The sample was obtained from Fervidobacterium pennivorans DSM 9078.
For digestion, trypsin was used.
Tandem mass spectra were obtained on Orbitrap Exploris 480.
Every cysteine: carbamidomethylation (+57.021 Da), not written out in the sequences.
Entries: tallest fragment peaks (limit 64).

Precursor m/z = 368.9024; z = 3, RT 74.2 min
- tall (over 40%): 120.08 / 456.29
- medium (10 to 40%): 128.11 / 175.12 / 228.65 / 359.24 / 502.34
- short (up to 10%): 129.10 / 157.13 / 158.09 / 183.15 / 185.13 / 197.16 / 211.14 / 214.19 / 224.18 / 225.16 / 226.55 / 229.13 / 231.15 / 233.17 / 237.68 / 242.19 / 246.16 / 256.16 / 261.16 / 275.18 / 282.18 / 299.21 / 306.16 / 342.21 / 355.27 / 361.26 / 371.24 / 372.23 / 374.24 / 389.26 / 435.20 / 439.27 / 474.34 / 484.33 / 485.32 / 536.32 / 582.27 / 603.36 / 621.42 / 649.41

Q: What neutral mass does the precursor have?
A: Mass (neutral) 1103.685 Da, computed as (m/z − 1.00728) × 3.

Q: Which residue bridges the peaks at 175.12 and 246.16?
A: Gap of 71.04 observed, consistent with residue mass 71.04 for alanine (A).

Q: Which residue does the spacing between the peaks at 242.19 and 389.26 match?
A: gap=147.07; residue=phenylalanine (F); residue mass=147.07

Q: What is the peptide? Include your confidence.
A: KLFIFPLAR, very high

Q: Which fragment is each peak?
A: immonium F = 120.08; internal LA-CO = 157.13; y1-NH3 = 158.09; y1 = 175.12; internal PL-CO = 183.15; internal LA = 185.13; internal PL = 211.14; a2 = 214.19; b2-H2O = 224.18; b2-NH3 = 225.16; y4^2 = 228.65; y2-NH3 = 229.13; internal LF-CO = 233.17; b2 = 242.19; y2 = 246.16; internal LF = 261.16; internal PLA = 282.18; y3-NH3 = 342.21; y3 = 359.24; a3 = 361.26; b3-H2O = 371.24; b3-NH3 = 372.23; internal LFI = 374.24; b3 = 389.26; y4-NH3 = 439.27; y4 = 456.29; a4 = 474.34; b4-H2O = 484.33; b4 = 502.34; y5 = 603.36; a5 = 621.42; b5 = 649.41